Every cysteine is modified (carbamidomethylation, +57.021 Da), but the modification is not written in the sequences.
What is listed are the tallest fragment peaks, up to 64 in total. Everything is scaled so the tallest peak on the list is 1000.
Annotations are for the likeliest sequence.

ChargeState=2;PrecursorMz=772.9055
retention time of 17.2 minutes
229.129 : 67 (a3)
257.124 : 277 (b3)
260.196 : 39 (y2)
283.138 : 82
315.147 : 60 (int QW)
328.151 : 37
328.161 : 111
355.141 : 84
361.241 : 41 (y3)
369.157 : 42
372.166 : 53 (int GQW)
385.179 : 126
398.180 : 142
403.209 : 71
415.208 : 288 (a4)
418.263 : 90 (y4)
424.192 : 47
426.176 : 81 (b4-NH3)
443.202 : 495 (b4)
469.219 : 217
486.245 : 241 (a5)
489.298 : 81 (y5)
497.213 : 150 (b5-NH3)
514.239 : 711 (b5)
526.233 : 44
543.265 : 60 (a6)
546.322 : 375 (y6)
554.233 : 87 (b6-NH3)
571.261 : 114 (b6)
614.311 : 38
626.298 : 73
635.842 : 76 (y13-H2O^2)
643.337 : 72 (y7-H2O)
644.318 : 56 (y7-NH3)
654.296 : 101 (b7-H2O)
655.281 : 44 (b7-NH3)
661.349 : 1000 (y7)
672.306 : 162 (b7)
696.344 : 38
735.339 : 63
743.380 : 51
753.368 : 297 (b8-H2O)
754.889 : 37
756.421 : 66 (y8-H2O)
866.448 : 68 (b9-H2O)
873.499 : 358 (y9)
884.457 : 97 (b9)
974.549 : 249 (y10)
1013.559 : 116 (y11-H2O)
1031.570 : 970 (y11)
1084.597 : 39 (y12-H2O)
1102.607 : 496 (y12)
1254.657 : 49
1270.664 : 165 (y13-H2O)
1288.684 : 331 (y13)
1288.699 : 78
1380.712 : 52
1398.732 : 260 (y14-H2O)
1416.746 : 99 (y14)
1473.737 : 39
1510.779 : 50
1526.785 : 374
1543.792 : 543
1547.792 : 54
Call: AGQWAGTVLN[+0.9840]GAGTLK
Confidence: confident
Formula: C68H109N19O22
Error: -1.9 ppm
Intensity explained: 77%
Backbone bonds with an ion: 12 of 15
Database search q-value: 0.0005
Protein match: Outer membrane autotransporter barrel domain protein (Amuc_1283, B2URM3)

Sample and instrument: Taxon: Akkermansia muciniphila ATCC BAA-835. Sample details: strain: ATCC BAA-835; treatment: monoculture; medium: BHI base medium; material: cell pellet; time: 24 h. Digestion: trypsin. For these measurements the instrument was timsTOF Pro.